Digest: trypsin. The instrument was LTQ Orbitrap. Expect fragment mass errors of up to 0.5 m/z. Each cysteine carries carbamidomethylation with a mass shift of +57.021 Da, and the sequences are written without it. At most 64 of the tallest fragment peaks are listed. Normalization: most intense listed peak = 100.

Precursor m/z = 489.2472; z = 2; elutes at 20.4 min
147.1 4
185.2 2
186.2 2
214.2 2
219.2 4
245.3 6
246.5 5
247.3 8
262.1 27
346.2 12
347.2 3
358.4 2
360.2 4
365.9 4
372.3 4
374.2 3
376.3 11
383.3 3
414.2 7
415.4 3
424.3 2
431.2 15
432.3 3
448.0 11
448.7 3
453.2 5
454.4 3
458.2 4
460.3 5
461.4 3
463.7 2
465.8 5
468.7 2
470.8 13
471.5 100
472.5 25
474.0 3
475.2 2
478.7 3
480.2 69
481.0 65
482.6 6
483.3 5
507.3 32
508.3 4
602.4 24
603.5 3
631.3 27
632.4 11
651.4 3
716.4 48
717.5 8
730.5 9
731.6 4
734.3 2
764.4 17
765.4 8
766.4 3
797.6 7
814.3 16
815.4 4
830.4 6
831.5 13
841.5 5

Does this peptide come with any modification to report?
None.

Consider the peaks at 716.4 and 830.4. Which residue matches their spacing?
Here the gap is 114.0, a match for asparagine (N) with its residue mass of 114.0.

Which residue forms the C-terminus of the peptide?
Lysine, K.

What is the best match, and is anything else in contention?
FNNMPQVK
Confidence: 0.99

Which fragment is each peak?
{"y1": 147.1, "b2": 262.1, "b3": 376.3, "y4": 471.5, "y4 isotope": 472.5, "precursor-H2O++": 480.2, "b4": 507.3, "b4 isotope": 508.3, "y5": 602.4, "y5 isotope": 603.5, "y6": 716.4, "y6 isotope": 717.5, "y7": 830.4, "b7": 831.5}

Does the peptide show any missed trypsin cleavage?
No.